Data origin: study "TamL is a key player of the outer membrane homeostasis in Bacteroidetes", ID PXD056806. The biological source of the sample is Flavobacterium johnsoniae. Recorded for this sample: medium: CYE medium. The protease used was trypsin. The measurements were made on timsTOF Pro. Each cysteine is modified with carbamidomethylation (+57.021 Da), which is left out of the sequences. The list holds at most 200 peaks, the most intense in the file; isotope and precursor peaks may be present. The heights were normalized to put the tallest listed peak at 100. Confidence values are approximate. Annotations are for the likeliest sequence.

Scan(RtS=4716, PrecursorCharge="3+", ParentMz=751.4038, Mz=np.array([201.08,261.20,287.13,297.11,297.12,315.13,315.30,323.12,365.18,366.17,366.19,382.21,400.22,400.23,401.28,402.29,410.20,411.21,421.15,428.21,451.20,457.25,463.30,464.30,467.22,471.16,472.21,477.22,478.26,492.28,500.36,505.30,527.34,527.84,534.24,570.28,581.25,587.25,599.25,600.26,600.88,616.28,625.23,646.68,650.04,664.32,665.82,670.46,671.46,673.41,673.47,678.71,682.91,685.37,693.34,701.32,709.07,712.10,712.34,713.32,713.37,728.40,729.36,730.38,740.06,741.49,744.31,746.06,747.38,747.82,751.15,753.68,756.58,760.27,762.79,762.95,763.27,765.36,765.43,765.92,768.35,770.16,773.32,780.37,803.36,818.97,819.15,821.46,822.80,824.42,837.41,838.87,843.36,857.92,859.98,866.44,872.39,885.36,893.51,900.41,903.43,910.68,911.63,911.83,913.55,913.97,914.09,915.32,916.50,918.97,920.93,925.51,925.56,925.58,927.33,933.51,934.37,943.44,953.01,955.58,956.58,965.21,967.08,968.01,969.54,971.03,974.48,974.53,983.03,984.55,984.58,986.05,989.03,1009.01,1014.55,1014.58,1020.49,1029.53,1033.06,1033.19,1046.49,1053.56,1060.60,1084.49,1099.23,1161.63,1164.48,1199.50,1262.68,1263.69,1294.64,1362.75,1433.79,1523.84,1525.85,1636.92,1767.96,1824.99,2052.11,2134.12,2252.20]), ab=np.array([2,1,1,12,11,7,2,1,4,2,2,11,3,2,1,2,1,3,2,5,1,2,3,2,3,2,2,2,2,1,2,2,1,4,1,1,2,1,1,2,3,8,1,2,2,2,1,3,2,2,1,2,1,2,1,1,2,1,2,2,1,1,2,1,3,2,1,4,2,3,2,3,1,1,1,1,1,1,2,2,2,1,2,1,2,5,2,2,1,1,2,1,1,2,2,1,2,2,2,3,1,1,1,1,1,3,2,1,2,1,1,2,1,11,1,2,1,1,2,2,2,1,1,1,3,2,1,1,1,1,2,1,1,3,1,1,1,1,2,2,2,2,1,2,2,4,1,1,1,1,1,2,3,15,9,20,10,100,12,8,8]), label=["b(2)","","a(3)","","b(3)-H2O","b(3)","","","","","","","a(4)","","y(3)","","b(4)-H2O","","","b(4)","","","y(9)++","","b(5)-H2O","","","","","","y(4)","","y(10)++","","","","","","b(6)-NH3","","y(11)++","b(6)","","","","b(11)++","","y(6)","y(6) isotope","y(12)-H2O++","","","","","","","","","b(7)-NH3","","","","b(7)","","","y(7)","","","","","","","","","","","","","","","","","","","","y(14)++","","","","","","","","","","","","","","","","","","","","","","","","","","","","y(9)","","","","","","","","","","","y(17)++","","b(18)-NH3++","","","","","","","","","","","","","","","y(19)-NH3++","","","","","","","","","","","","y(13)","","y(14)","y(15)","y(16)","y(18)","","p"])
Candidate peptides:
#1 EANIGMLCYFKPSAGLVILR 0.99
Calculated mass: 2251.1857 Da; Mass error: +1.7 ppm; Matched intensity: 52%; Cleavages seen: 13 of 19; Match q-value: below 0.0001; Measured neutral mass: 2251.190 Da